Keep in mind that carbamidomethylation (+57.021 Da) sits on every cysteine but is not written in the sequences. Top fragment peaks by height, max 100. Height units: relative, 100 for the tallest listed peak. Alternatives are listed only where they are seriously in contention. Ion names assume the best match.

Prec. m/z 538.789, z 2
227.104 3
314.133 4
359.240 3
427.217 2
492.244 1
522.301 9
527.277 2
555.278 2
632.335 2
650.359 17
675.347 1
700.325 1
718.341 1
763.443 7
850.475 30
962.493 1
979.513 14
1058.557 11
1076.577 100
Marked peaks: b2 227.104; b3 314.133; y3 359.240; b4 427.217; internal SLQY 492.244; y4 522.301; a5 527.277; b5 555.278; y5 650.359; b6-H2O 700.325; b6 718.341; y6 763.443; y7 850.475; y8-NH3 962.493; y8 979.513
Suggested sequence: PESLQYLAR - near certain
Chemical formula: C48H77N13O15
Bonds covered: 6 of 8
Protein: von Willebrand factor type A (Amuc_1777, B2UMN9)
Measured neutral mass: 1075.563 Da
Peptide ends: one end was not made by the enzyme
Order taken from the database: L7-R9

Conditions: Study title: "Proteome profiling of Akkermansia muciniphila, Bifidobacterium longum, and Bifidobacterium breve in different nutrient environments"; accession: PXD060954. Organism(s): Akkermansia muciniphila ATCC BAA-835. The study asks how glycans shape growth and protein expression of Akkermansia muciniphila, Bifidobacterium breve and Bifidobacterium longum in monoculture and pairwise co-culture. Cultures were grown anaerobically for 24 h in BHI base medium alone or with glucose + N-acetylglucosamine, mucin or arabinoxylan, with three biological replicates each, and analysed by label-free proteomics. Sample conditions: strain: ATCC BAA-835; treatment: monoculture; medium: BHI base medium; material: cell pellet; time: 24 h. Proteins were digested with trypsin. The measurements were made on timsTOF Pro.